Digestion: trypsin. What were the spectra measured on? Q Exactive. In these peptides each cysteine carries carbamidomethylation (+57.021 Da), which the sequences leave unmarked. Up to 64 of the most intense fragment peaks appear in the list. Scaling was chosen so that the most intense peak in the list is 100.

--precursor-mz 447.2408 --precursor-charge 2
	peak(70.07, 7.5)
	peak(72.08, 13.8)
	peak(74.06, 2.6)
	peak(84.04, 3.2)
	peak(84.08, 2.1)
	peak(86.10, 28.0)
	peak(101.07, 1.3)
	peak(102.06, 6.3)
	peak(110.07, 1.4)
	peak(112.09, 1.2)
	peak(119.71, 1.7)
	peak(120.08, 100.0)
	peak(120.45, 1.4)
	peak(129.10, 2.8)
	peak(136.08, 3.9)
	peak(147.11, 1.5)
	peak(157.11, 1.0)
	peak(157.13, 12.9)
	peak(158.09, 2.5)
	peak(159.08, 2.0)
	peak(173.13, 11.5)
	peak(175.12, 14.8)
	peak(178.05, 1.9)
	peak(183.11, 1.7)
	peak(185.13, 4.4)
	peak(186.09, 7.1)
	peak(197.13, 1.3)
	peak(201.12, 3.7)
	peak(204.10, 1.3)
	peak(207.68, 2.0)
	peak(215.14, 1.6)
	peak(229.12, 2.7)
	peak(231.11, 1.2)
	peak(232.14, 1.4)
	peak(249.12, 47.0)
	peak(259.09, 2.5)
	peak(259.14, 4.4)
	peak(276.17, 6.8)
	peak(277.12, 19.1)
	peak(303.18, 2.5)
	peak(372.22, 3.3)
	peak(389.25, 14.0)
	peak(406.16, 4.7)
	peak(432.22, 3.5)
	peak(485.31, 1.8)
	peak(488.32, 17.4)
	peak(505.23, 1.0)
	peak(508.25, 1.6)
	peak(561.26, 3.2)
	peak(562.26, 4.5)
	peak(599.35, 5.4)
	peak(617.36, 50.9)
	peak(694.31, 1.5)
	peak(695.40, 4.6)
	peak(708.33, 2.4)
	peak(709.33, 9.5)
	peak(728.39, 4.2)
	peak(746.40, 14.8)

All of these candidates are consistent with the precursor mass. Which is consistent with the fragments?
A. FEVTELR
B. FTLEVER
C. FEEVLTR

Answer: C

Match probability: 0.99
What each peak is: 72.08 -> immonium V, 74.06 -> immonium T, 84.04 -> immonium E-H2O, 86.10 -> immonium L/I, 102.06 -> immonium E, 112.09 -> immonium R-NH3, 120.08 -> immonium F, 157.11 -> y1-H2O, 158.09 -> y1-NH3, 175.12 -> y1, 197.13 -> internal-LT-H2O, 201.12 -> internal-EV-CO, 215.14 -> internal-LT, 229.12 -> internal-EV, 249.12 -> a2, 259.09 -> internal-EE, 259.14 -> y2-NH3, 276.17 -> y2, 277.12 -> b2, 372.22 -> y3-NH3, 389.25 -> y3, 406.16 -> b3, 488.32 -> y4, 505.23 -> b4, 599.35 -> y5-H2O, 617.36 -> y5, 728.39 -> y6-H2O, 746.40 -> y6
Further peaks fit a co-eluting peptide: ALFEEAGR, 2+, precursor 446.73. Ions: 185.13 -> b2, 232.14 -> y2, 303.18 -> y3, 432.22 -> y4, 561.26 -> y5, 708.33 -> y6